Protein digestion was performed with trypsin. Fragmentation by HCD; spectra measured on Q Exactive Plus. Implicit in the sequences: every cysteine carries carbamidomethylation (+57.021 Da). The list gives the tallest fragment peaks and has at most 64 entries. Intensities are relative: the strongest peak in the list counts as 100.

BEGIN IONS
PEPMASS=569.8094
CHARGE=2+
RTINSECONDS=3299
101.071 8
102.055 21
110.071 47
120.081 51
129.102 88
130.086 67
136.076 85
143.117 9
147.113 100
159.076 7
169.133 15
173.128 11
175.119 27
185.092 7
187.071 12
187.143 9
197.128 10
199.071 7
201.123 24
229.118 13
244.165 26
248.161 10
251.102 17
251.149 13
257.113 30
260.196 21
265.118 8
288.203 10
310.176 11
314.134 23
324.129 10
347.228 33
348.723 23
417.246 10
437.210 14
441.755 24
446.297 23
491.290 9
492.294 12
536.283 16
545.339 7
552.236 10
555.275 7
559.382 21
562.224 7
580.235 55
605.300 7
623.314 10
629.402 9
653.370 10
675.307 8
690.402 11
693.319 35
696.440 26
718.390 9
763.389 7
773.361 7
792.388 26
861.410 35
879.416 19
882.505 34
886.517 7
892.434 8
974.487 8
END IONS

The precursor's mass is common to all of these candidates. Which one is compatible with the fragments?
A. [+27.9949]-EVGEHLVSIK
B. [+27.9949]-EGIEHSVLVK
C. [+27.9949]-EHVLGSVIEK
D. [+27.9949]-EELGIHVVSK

A = [+27.9949]-EVGEHLVSIK. Count the b and y ions that match: 16 for A, 2 for B, 2 for C and 2 for D.

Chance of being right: 90%
Fragment assignments: immonium E (102.06), immonium H (110.07), y1-H2O (129.10), y1-NH3 (130.09), y1 (147.11), int(GE-CO) (159.08), int(SI-CO) (173.13), int(GE) (187.07), int(SI) (201.12), a2 (229.12), int(HL) (251.15), b2 (257.11), y2 (260.20), b3 (314.13), int(GEH) (324.13), y3 (347.23), y6(2+) (348.72), int(GEHL) (437.21), y8(2+) (441.76), y4 (446.30), y9(2+) (491.29), y5 (559.38), b5-H2O (562.22), b5 (580.24), b6-H2O (675.31), b6 (693.32), y6 (696.44), b7 (792.39), b8-H2O (861.41), b8 (879.42), y8 (882.51), b9-H2O (974.49)